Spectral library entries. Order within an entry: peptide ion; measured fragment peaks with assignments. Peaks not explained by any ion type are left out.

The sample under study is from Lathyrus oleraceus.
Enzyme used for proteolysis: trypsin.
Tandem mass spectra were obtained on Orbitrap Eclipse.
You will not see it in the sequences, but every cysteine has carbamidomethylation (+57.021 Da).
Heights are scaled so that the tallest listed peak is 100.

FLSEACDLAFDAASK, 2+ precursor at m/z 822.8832
1. 120.081  56% [imm F]
2. 129.102  14% [y1-H2O]
3. 147.112  7% [y1]
4. 189.087  6% [int SE-CO]
5. 201.123  9% [int LS]
6. 217.082  20% [int SE]
7. 233.165  100% [a2]
8. 234.145  23% [y2]
9. 261.160  32% [b2]
10. 270.109  7% [int SEA-H2O]
11. 288.119  16% [int SEA]
12. 305.182  15% [y3]
13. 330.182  8% [b3-H2O]
14. 347.103  8% [int ACD]
15. 348.193  17% [b3]
16. 376.219  23% [y4]
17. 401.206  9% [int LSEA]
18. 459.224  9% [b4-H2O]
19. 460.187  7% [int ACDL]
20. 491.246  18% [y5]
21. 638.318  38% [y6]
22. 709.354  46% [y7]
23. 937.466  37% [y9]
24. 1097.495  65% [y10]
25. 1154.534  8% [b10]
26. 1168.532  68% [y11]
27. 1297.570  20% [y12]
28. 1384.609  67% [y13]
Certainty: near certain

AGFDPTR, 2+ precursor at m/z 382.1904
1. 70.065  14% [imm P]
2. 74.060  2% [imm T]
3. 101.071  9% [a2]
4. 120.081  79% [imm F]
5. 129.066  7% [b2]
6. 158.092  3% [y1-NH3]
7. 171.113  2% [int PT-CO]
8. 175.119  25% [y1]
9. 177.102  14% [int GF-CO]
10. 199.107  2% [int PT]
11. 205.097  3% [int GF]
12. 235.108  5% [int FD-CO]
13. 259.141  2% [y2-NH3]
14. 263.102  7% [int FD]
15. 276.167  3% [y2]
16. 320.125  3% [int GFD]
17. 355.209  4% [y3-H2O]
18. 356.193  7% [y3-NH3]
19. 373.219  100% [y3]
20. 471.220  2% [y4-NH3]
21. 488.246  17% [y4]
22. 635.316  6% [y5]
23. 692.335  10% [y6]
Certainty: near certain

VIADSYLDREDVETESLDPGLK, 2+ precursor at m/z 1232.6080
1. 129.101  3% [y1-H2O]
2. 130.085  2% [y1-NH3]
3. 147.112  3% [y1]
4. 155.081  7% [int PG]
5. 185.164  4% [a2]
6. 213.086  1% [int DP]
7. 213.159  2% [b2]
8. 260.196  6% [y2]
9. 268.165  8% [int PGL]
10. 270.108  2% [int DPG]
11. 317.218  5% [y3]
12. 396.260  3% [y4-H2O]
13. 414.271  100% [y4]
14. 529.298  4% [y5]
15. 729.415  3% [y7]
16. 959.499  2% [y9]
17. 1088.544  1% [y10]
18. 1094.508  1% [b20-NH3^2+]
19. 1187.621  1% [y11]
20. 1224.102  4% [parent-NH3^2+]
21. 1277.599  6% [b11]
22. 1278.603  6% [b11 M+1]
23. 1376.662  2% [b12]
24. 1377.662  3% [b12 M+1]
25. 1505.712  3% [b13]
26. 1506.709  4% [b13 M+1]
27. 1735.810  1% [b15]
Certainty: near certain

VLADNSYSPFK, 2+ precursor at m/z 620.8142
1. 86.096  20% [imm L/I]
2. 120.081  15% [imm F]
3. 129.102  13% [y1-H2O]
4. 130.086  6% [y1-NH3]
5. 136.076  17% [imm Y]
6. 147.113  12% [y1]
7. 157.134  7% [int LA-CO]
8. 185.093  3% [int SP]
9. 185.128  6% [int LA]
10. 185.165  100% [a2]
11. 213.160  38% [b2]
12. 217.133  4% [int PF-CO]
13. 230.078  3% [int DN]
14. 245.129  4% [int PF]
15. 284.197  4% [b3]
16. 294.182  6% [y2]
17. 300.156  3% [int LAD]
18. 391.235  41% [y3]
19. 460.257  2% [y4-H2O]
20. 478.267  19% [y4]
21. 612.308  4% [parent-NH3^2+]
22. 641.332  7% [y5]
23. 728.365  8% [y6]
24. 825.385  3% [y7-NH3]
25. 842.406  11% [y7]
26. 940.415  4% [y8-NH3]
27. 957.433  12% [y8]
28. 1028.470  28% [y9]
Certainty: near certain

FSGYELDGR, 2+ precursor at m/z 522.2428
1. 84.044  5% [imm E-H2O]
2. 86.096  7% [imm L/I]
3. 102.055  3% [imm E]
4. 120.081  100% [imm F]
5. 136.075  17% [imm Y]
6. 158.092  2% [y1-NH3]
7. 175.119  7% [y1]
8. 193.097  9% [int GY-CO]
9. 207.113  33% [a2]
10. 215.115  1% [y2-NH3]
11. 217.097  5% [b2-H2O]
12. 221.092  2% [int GY]
13. 232.141  31% [y2]
14. 235.108  11% [b2]
15. 274.119  11% [b3-H2O]
16. 292.129  2% [b3]
17. 293.113  2% [int YE]
18. 308.124  1% [int SGY]
19. 330.140  2% [y3-NH3]
20. 347.168  7% [y3]
21. 350.135  2% [int GYE]
22. 437.168  1% [int SGYE]
23. 460.252  16% [y4]
24. 571.284  4% [y5-H2O]
25. 589.295  29% [y5]
26. 752.358  12% [y6]
27. 809.378  64% [y7]
28. 896.410  39% [y8]
Certainty: near certain